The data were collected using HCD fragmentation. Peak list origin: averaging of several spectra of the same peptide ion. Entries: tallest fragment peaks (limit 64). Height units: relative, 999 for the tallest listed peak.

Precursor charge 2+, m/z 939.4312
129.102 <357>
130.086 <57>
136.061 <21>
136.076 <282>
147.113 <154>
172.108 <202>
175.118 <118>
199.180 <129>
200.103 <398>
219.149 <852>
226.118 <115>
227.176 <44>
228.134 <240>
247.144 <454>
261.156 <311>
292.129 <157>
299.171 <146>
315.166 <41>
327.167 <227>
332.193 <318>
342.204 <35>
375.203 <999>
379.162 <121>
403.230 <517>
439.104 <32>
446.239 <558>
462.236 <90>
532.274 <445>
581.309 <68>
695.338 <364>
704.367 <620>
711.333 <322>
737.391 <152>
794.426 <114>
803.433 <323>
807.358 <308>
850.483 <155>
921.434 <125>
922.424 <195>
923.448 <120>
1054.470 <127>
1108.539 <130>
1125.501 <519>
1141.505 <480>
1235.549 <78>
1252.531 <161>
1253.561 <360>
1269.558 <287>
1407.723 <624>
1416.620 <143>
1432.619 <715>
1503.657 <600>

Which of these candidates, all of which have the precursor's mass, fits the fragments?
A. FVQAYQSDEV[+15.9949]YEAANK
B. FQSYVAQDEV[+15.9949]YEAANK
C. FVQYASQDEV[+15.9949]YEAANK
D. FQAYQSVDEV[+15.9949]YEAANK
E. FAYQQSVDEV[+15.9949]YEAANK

Result: A, FVQAYQSDEV[+15.9949]YEAANK. Matched ions (b and y): 14 for A, 8 for B, 11 for C, 7 for D and 7 for E.

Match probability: 99%
Ion assignments: 375.203 = b3; 219.149 = a2; 1432.619 = y12; 1503.657 = y13; 446.239 = b4; 403.230 = y4; 1141.505 = y10; 247.144 = b2; 532.274 = y5; 200.103 = int(QA); 695.338 = y6; 129.102 = y1-H2O; 332.193 = y3; 261.156 = y2; 1269.558 = y11; 136.076 = immonium Y; 228.134 = int(VQ); 172.108 = int(QA-CO); 1252.531 = y11-NH3; 292.129 = int(YQ); 147.113 = y1; 299.171 = int(VQA); 1054.470 = y9; 379.162 = int(YQS); 462.236 = int(VQAY); 130.086 = y1-NH3; 315.166 = y3-NH3